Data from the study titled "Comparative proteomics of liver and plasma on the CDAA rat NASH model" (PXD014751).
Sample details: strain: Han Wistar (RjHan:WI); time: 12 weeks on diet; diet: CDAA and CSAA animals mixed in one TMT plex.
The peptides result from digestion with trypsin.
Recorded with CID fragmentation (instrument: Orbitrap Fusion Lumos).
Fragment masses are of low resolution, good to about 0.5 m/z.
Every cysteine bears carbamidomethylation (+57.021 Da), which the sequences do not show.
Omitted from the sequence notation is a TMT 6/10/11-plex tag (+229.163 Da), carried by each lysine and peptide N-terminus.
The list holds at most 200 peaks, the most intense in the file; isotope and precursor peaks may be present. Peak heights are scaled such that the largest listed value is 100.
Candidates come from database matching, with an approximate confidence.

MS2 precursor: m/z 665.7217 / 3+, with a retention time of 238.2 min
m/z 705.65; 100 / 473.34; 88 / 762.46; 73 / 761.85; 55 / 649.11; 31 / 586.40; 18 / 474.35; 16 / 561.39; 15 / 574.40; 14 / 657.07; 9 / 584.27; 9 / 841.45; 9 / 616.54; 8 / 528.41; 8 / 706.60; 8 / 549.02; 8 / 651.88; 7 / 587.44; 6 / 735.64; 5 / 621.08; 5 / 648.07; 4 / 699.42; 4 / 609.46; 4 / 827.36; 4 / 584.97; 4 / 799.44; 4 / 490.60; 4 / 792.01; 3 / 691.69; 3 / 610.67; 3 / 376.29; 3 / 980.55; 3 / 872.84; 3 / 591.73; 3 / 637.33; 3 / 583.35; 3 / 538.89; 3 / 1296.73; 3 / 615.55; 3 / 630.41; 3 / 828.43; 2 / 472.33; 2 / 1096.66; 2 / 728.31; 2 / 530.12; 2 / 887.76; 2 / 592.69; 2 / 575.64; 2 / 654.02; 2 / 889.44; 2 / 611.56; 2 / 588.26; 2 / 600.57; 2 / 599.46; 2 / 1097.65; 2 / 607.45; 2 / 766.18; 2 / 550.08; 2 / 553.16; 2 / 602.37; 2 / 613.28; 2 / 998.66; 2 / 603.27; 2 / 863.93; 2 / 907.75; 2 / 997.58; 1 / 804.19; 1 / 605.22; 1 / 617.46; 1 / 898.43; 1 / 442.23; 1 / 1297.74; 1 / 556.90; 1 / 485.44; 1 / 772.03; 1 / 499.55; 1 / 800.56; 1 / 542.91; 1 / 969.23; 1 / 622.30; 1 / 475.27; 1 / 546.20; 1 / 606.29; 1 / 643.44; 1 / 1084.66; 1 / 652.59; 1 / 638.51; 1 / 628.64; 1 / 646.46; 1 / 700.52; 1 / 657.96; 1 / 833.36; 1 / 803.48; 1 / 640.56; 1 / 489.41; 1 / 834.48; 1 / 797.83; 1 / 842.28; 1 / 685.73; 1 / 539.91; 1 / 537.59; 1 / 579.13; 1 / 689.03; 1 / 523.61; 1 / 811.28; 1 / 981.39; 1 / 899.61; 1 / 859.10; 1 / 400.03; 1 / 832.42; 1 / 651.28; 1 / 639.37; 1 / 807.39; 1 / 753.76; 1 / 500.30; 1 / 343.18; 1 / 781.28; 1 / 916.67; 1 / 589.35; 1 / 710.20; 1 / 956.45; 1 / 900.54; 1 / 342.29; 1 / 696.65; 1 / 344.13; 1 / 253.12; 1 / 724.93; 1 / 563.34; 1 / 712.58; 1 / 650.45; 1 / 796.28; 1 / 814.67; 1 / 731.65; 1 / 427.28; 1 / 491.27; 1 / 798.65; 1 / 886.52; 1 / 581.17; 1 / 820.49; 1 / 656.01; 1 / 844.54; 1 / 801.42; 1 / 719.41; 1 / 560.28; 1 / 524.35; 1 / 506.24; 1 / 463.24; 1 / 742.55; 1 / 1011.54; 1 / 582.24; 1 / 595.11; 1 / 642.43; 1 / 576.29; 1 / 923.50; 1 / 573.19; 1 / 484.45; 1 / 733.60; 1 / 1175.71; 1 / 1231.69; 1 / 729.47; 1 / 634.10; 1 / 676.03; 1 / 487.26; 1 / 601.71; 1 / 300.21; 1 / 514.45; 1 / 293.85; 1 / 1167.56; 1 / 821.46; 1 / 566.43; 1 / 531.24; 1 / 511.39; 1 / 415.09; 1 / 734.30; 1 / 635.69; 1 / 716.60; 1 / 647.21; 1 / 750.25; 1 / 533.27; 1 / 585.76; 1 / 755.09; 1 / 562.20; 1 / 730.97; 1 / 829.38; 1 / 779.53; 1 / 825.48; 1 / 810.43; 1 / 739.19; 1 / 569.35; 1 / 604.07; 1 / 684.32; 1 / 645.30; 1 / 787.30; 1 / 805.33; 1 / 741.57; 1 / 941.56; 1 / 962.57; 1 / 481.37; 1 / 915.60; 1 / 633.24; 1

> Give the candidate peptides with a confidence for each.
LSAFGEYVAEILPK
Chance of being right: 0.99
Other possibilities: n/a

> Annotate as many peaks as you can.
y1: 376.29
y2: 473.34
y2 13C: 474.35
b8++: 549.02
b9++: 584.27
y3: 586.40
y3 13C: 587.44
b4-H2O: 630.41
b10++: 649.11
y4: 699.42
y4 13C: 700.52
b11++: 705.65
b12++: 761.85
b8: 1096.66
b8 13C: 1097.65
b10: 1296.73
b10 13C: 1297.74

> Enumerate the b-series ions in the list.
b8, b9, b10, b11 and b12.

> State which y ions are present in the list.
y1, y2, y3 and y4.